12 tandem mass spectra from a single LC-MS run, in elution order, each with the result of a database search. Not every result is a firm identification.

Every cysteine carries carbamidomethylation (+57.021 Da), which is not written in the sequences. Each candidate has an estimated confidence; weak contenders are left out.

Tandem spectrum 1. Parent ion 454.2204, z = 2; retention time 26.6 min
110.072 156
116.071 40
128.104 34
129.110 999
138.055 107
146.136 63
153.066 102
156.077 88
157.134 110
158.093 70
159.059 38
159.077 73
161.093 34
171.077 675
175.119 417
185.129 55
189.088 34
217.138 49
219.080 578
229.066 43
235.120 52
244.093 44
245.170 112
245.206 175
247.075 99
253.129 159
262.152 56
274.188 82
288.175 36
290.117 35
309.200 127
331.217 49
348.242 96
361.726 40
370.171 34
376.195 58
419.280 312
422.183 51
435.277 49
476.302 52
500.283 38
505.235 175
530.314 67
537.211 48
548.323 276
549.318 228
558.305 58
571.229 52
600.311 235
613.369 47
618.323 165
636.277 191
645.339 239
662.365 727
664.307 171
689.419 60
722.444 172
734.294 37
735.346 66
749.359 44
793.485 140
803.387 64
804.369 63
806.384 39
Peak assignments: 175.119: y1; 376.195: y3; 505.235: y4; 618.323: y5; 749.359: y6; 806.384: y7; 159.077: b2; 290.117: b3; 158.093: y1-17; 600.311: y5-18
Peptide: TGMIESNR
Probability correct: 0.90
Precursor error: +3.7 ppm; Matched intensity: 15%; Precursor neutral mass: 906.426 Da; Stretches of unproven order: S6-N7

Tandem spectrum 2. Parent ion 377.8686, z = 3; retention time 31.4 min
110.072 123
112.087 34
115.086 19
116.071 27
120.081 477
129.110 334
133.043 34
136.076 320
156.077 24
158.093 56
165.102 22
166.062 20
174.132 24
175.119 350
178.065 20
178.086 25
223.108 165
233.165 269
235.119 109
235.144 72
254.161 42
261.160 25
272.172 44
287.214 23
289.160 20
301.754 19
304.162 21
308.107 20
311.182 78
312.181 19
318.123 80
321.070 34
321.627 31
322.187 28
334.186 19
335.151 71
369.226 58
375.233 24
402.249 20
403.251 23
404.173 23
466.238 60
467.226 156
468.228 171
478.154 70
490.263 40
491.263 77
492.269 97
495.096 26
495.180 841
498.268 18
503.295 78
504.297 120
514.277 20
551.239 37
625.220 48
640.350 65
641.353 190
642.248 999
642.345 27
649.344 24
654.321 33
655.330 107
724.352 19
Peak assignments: 175.119: y1; 272.172: y2; 369.226: y3; 498.268: y4; 254.161: b2; 311.182: b3; 158.093: y1-17; 112.087: immonium R-17
Peptide: RPGPPEEPPR
Probability correct: 0.90
Precursor error: +0.6 ppm; Matched intensity: 10%; Precursor neutral mass: 1130.584 Da; Stretches of unproven order: R1-P2, P4-E6

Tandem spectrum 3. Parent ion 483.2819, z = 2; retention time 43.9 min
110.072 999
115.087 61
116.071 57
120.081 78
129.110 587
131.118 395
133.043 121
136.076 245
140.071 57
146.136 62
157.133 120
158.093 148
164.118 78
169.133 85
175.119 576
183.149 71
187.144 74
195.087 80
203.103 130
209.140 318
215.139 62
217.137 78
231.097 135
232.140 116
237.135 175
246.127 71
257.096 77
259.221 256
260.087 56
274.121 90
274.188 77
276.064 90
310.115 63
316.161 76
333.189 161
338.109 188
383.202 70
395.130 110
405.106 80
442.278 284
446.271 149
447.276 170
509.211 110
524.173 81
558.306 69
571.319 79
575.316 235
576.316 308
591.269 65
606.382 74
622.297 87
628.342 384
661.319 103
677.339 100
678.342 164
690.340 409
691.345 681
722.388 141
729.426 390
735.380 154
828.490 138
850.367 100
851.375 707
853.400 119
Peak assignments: 175.119: y1; 729.426: y6; 828.490: y7; 237.135: b2; 158.093: y1-17; 209.140: a2; 110.072: immonium H
Peptide: HVALQLER
Probability correct: 0.90
Precursor error: +4.0 ppm; Matched intensity: 23%; Precursor neutral mass: 964.549 Da; Stretches of unproven order: A3-E7
Further peaks fit a co-eluting peptide: ICDEITGR/2 at m/z 482.23, with 232.140: y2; 274.121: b2; 333.189: y3; 446.271: y4; 575.316: y5; 690.340: y6; 850.367: y7

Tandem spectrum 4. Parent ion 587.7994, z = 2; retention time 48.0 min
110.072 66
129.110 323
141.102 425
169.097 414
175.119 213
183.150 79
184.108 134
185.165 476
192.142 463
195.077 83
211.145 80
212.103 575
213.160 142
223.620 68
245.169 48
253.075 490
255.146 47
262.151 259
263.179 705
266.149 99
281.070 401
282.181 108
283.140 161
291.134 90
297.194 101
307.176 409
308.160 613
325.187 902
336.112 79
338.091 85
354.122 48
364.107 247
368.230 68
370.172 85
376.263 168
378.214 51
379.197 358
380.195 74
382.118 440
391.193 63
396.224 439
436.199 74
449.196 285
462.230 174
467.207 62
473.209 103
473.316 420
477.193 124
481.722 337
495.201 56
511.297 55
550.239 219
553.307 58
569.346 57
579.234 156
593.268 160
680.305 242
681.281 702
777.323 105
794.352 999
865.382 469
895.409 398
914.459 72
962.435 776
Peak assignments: 175.119: y1; 262.151: y2; 391.193: y3; 462.230: y4; 593.268: y5; 680.305: y6; 794.352: y7; 865.382: y8; 962.435: y9; 481.722: y9^2; 213.160: b2; 777.323: y7-17; 473.209: y9-17^2; 185.165: a2; 282.181: internal-LPA; 283.140: internal-PAN; 370.172: internal-PANS; 396.224: internal-LPAN
Peptide: VLPANSMAESR
Probability correct: 0.99
Precursor error: +2.6 ppm; Matched intensity: 33%; Precursor neutral mass: 1173.584 Da; Stretches of unproven order: V1-L2

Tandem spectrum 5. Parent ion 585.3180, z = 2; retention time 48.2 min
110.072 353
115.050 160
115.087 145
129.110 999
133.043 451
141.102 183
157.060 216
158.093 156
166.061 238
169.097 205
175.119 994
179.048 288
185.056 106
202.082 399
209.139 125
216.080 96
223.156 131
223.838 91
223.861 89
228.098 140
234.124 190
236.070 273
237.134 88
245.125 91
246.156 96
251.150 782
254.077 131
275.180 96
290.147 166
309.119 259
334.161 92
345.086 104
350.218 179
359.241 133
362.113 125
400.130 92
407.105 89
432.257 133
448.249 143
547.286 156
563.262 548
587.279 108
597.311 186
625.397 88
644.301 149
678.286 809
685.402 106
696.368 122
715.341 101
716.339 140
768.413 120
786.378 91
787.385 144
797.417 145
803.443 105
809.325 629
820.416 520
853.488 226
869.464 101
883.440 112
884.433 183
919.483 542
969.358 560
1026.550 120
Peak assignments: 175.119: y1; 359.241: y3; 820.416: y8; 919.483: y9; 251.150: b2; 350.218: b3; 696.368: b7; 158.093: y1-17; 223.156: a2; 110.072: immonium H
Peptide: LHVSSTADALR
Probability correct: 0.99
Precursor error: +1.2 ppm; Matched intensity: 26%; Precursor neutral mass: 1168.621 Da; Stretches of unproven order: L1-H2, S4-A7, A9-L10
Further peaks fit a co-eluting peptide: SNCMDCLDR/2 at m/z 585.72, with 202.082: b2; 290.147: y2; 362.113: b3; 563.262: y4; 678.286: y5; 809.325: y6; 969.358: y7

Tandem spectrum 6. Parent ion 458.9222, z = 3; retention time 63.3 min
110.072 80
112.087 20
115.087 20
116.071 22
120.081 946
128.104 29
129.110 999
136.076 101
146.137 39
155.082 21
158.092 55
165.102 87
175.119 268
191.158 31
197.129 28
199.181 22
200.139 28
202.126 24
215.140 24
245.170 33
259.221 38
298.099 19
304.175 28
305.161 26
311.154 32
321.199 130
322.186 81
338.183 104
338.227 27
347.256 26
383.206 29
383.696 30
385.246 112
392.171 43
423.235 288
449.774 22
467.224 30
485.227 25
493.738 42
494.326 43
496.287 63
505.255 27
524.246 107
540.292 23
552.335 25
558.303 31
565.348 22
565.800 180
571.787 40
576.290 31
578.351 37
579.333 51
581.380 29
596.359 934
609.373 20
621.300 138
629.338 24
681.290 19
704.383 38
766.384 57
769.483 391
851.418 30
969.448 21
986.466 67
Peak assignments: 175.119: y1; 540.292: y4; 766.384: y6; 383.696: y6^2; 383.206: b3; 496.287: b4; 609.373: b5; 158.092: y1-17; 581.380: a5; 110.072: immonium H; 112.087: immonium R-17
Peptide: RPELIPEDLHR
Probability correct: 0.90
Precursor error: +2.3 ppm; Matched intensity: 10%; Precursor neutral mass: 1373.745 Da; Stretches of unproven order: R1-E3, P6-E7, D8-H10

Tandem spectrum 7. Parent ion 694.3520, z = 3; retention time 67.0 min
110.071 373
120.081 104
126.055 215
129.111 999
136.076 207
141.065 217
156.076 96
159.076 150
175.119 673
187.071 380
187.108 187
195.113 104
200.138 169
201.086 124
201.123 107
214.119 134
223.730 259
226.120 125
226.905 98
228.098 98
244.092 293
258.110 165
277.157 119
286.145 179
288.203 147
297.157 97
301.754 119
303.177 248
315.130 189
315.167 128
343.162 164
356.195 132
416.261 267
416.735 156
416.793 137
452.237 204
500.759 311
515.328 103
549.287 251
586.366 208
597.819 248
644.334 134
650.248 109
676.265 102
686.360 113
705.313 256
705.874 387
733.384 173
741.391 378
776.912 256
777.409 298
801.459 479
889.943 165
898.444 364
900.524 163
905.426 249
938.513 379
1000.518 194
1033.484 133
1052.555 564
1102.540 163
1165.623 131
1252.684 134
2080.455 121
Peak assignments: 175.119: y1; 303.177: y2; 416.261: y3; 515.328: y4; 586.366: y5; 801.459: y7; 938.513: y8; 1052.555: y9; 1165.623: y10; 1252.684: y11; 705.874: y13^2; 741.391: y14^2; 776.912: y15^2; 898.444: y18^2; 187.071: b2; 286.145: b3; 343.162: b4; 889.943: b19^2; 159.076: a2; 315.167: a4; 201.086: internal-EA; 201.123: internal-SI; 214.119: internal-VGG; 244.092: internal-GGE; 258.110: internal-GEA; 315.130: internal-GGEA; 110.071: immonium H; 777.409: y15^2 iso1
Peptide: ADVGGEAAGTSINHSQAVLQR
Probability correct: 0.99
Precursor error: +2.1 ppm; Matched intensity: 53%; Precursor neutral mass: 2080.034 Da; Stretches of unproven order: A1-D2, G5-E6, G9-T10, S15-Q16

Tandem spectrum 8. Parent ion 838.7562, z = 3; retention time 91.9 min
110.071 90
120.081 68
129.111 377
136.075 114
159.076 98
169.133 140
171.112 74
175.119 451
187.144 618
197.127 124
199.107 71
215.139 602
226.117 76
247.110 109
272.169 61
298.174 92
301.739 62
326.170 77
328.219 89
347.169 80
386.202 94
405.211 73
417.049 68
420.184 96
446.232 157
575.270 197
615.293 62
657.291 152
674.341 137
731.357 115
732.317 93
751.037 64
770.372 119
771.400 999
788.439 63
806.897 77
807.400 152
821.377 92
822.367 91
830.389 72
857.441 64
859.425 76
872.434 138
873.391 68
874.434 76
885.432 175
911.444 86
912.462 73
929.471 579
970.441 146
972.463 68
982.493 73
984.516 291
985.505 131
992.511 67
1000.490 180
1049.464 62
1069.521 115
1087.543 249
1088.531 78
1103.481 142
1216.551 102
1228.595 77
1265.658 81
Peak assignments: 175.119: y1; 347.169: y3; 446.232: y4; 575.270: y5; 674.341: y6; 771.400: y7; 386.202: y7^2; 872.434: y8; 929.471: y9; 1000.490: y10; 1087.543: y11; 215.139: b2; 328.219: b3; 885.432: b7; 984.516: b8; 911.444: y9-18; 982.493: y10-18; 1069.521: y11-18; 1228.595: y13-17; 806.897: y17-17^2; 197.127: b2-18; 731.357: b6-17; 912.462: b18-17^2; 187.144: a2; 159.076: internal-SA; 171.112: internal-PT-28; 199.107: internal-PT; 298.174: internal-VPT; 326.170: internal-PVE; 405.211: internal-LYQ; 110.071: immonium H; 136.075: immonium Y
Peptide: TLLYQEHVPTSSASAGTPVEVGDR
Probability correct: 0.99
Precursor error: +2.8 ppm; Matched intensity: 67%; Precursor neutral mass: 2513.247 Da; Stretches of unproven order: T1-L2, Y4-H7, P9-A13, G22-D23

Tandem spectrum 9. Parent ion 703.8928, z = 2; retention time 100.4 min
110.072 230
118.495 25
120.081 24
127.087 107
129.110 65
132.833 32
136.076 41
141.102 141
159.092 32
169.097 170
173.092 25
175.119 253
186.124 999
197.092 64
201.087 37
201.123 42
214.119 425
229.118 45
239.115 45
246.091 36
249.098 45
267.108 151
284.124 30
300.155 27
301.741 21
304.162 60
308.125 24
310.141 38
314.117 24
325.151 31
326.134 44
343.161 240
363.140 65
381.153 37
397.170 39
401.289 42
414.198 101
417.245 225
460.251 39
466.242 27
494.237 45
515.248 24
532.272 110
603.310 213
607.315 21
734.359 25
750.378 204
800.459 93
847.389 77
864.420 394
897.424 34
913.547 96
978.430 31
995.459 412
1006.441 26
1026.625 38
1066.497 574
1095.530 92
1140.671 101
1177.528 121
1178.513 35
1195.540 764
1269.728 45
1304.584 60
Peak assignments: 175.119: y1; 401.289: y3; 800.459: y7; 913.547: y8; 1026.625: y9; 1140.671: y10; 1269.728: y11; 267.108: b2; 381.153: b3; 494.237: b4; 607.315: b5; 249.098: b2-18; 363.140: b3-18; 239.115: a2; 466.242: a4; 110.072: immonium H
Peptide: HENIIGINDIIR
Probability correct: 0.99
Precursor error: +2.3 ppm; Matched intensity: 17%; Precursor neutral mass: 1405.771 Da; Stretches of unproven order: G6-D9
Further peaks fit a co-eluting peptide: NVEAMNFADIER/2 at m/z 704.83, with 214.119: b2; 304.162: y2; 343.161: b3; 414.198: b4; 417.245: y3; 532.272: y4; 603.310: y5; 750.378: y6; 864.420: y7; 995.459: y8; 1066.497: y9; 1195.540: y10

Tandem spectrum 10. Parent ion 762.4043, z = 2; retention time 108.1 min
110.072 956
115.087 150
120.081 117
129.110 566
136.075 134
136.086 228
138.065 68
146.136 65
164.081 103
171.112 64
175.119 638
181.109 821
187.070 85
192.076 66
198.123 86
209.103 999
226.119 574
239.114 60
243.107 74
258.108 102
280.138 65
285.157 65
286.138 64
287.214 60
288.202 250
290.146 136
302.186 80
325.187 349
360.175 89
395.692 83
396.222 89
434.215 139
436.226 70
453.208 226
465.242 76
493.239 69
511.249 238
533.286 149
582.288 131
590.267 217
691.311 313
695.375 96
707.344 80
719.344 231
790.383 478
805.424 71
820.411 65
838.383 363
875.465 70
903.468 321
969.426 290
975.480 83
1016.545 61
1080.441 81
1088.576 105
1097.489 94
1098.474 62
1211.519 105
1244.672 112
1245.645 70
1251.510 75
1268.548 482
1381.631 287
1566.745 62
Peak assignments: 175.119: y1; 975.480: y8; 1088.576: y9; 1244.672: y11; 280.138: b3; 436.226: b5; 115.087: a2; 110.072: immonium H
Peptide: AAHGVLLQALDEMR
Probability correct: 0.85
Precursor error: +1.0 ppm; Matched intensity: 17%; Precursor neutral mass: 1522.794 Da; Stretches of unproven order: A1-H3, G4-V5, L7-M13

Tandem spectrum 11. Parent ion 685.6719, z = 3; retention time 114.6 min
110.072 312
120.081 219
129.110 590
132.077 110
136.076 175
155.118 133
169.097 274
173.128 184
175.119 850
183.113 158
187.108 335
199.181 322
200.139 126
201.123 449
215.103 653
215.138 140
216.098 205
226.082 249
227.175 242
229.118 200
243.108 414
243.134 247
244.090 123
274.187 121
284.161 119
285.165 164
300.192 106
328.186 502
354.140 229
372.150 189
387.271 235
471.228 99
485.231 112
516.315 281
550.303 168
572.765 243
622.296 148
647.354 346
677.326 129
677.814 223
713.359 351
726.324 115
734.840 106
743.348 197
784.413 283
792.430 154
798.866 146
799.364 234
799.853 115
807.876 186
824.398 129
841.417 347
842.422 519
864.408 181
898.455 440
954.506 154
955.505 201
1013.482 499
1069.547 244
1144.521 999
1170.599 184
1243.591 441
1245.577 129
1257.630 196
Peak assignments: 175.119: y1; 274.187: y2; 387.271: y3; 516.315: y4; 647.354: y5; 784.413: y6; 898.455: y7; 1013.482: y8; 1144.521: y9; 572.765: y9^2; 1243.591: y10; 622.296: y10^2; 743.348: y12^2; 807.876: y13^2; 864.408: y14^2; 215.103: b2; 328.186: b3; 677.326: y11-18^2; 677.814: y11-17^2; 734.840: y12-17^2; 798.866: y13-18^2; 799.364: y13-17^2; 187.108: a2; 300.192: a3; 199.181: internal-IL-28; 201.123: internal-DI-28; 215.138: internal-LE-28; 216.098: internal-EN-28; 226.082: internal-EN-18; 227.175: internal-IL; 229.118: internal-DI; 243.108: internal-NQ; 243.134: internal-LE; 244.090: internal-EN; 354.140: internal-ENQ-18; 372.150: internal-ENQ; 110.072: immonium H
Peptide: VDILENQVMDNHMELVR
Probability correct: 0.99
Precursor error: +0.7 ppm; Matched intensity: 67%; Precursor neutral mass: 2053.994 Da; Stretches of unproven order: V1-D2, N6-Q7

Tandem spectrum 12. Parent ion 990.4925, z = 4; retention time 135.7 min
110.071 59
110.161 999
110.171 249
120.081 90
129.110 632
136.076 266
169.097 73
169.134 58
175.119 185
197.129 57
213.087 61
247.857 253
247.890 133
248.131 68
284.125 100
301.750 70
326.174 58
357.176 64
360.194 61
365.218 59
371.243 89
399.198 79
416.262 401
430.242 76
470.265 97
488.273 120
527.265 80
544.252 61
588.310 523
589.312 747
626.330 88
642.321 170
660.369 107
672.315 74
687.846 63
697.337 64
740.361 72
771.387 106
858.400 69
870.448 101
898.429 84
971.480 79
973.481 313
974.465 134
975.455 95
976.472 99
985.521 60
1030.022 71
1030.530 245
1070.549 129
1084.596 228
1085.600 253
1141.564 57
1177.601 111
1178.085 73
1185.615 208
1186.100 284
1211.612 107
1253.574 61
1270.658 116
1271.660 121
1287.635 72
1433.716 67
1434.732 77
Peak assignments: 175.119: y1; 660.369: y6; 1084.596: y10; 1270.658: y12; 1433.716: y13; 1030.022: y20^2; 740.361: b6; 898.429: b8; 1253.574: b11; 1070.549: y21-18^2; 371.243: a3; 120.081: immonium F; 136.076: immonium Y; 1085.600: y10 iso1; 1271.660: y12 iso1; 1434.732: y13 iso1
Peptide: VWLEDPASPEEPGEPAPVPPGFGAVYGEPDLVLEVSGR
Probability correct: 0.60
Precursor neutral mass: 3957.941 Da

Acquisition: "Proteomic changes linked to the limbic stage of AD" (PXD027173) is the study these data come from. Organism(s): Homo sapiens. Sample details: material: brain tissue, entorhinal cortex; clinical group: Alzheimer's disease (Braak stage III-IV); extract: NAS-d3 chemical acetylation, unenriched peptides (global proteome and acetylome). The proteins underwent trypsin digestion. MS instrument: Q Exactive HF | fragmentation: HCD.